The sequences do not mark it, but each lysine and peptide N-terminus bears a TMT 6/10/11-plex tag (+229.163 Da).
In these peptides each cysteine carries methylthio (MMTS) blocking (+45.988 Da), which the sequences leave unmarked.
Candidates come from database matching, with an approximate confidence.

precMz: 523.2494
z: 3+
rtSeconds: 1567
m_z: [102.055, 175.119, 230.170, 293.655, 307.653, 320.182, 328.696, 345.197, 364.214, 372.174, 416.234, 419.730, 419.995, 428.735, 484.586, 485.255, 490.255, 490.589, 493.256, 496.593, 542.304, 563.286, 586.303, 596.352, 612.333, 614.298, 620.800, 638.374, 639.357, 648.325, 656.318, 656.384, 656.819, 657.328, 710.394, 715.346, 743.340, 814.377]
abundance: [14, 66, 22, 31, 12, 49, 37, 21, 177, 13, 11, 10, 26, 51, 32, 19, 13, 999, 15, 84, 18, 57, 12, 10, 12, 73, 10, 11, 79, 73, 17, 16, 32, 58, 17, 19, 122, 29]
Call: DAS(ph)EEAPLRDR (0.99)
PTMs: phosphorylation on S3
Monoisotopic mass: 1566.7242 Da
Error: +1.4 ppm
Intensity explained: 84%
Backbone bonds with an ion: 7 of 10
Protein match: Sarcalumenin (Srl, Q7TQ48)
Taxon: Mus musculus
Neutral mass: 1566.726 Da
Order taken from the database: P7-D10
Identified fragments: Imm-E 102.06 | y1 175.12 | cleaved tag 230.17 | y5-NH3^2+ 320.18 | y5^2+ 328.70 | b1 345.20 | y6^2+ 364.21 | b2 416.23 | y7-H2O^2+ 419.73 | y7^2+ 428.74 | b3-H3PO4 485.26 | parent-H3PO4^3+ 490.59 | y8^2+ 493.26 | y4-NH3 542.30 | y10-H3PO4^2+ 563.29 | b4-H3PO4 614.30 | y5-H2O 638.37 | y5-NH3 639.36 | b10-H3PO4^2+ 648.33 | y5 656.38 | y6-NH3 710.39 | b5-H3PO4 743.34 | b6-H3PO4 814.38

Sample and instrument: This sample is of Mus musculus origin. Experimental condition: strain: C57BL/6J; material: quadriceps muscle; extract: TiO2 phosphopeptide enrichment (acetyl-lysine flow-through); sex: female; mixed groups: young, aged, aged + Corylin, pooled reference. The proteins were cleaved with trypsin. Note that the instrument was Orbitrap Fusion Lumos.